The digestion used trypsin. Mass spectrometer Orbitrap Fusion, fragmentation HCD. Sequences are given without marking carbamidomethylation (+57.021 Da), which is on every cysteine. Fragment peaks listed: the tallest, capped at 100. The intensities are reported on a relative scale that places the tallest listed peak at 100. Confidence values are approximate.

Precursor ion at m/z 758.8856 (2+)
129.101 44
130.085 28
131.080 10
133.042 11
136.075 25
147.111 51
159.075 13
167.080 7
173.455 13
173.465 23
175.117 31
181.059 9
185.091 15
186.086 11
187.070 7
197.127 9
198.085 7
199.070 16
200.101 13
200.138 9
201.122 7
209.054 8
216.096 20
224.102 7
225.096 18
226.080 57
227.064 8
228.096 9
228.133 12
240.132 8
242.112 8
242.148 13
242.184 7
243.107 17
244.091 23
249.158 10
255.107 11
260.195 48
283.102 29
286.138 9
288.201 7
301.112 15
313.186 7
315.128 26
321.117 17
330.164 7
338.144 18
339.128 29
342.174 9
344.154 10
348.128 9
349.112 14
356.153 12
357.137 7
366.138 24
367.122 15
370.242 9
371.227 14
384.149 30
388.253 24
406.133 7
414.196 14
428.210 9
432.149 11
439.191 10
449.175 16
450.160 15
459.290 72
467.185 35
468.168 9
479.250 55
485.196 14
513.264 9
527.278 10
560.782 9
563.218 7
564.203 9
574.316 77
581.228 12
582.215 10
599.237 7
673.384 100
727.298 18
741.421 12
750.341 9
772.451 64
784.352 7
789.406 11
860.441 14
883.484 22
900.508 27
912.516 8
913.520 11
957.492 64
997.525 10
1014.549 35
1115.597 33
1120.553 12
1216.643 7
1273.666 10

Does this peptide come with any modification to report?
No reportable modification.

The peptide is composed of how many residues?
Number of residues: 14.

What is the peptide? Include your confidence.
ENGTTNQVVDAQIK 99%

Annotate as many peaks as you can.
129.101: y1-H2O | 130.085: y1-NH3 | 131.080: internal GT-CO | 147.111: y1 | 159.075: internal GT | 187.070: internal DA | 200.101: internal AQ | 200.138: internal QV-CO | 216.096: a2 | 226.080: b2-H2O | 227.064: b2-NH3 | 228.133: internal QV | 242.148: internal QI | 242.184: y2-H2O | 243.107: internal NQ | 244.091: b2 | 260.195: y2 | 283.102: b3-H2O | 286.138: internal VDA | 301.112: b3 | 313.186: internal AQI | 315.128: internal DAQ | 342.174: internal NQV | 344.154: internal TNQ | 370.242: y3-H2O | 371.227: y3-NH3 | 384.149: b4-H2O | 388.253: y3 | 414.196: internal VDAQ | 428.210: internal DAQI | 459.290: y4 | 485.196: b5-H2O | 574.316: y5 | 599.237: b6-H2O | 673.384: y6 | 727.298: b7-H2O | 772.451: y7 | 883.484: y8-NH3 | 900.508: y8 | 997.525: y9-NH3 | 1014.549: y9 | 1115.597: y10 | 1216.643: y11 | 1273.666: y12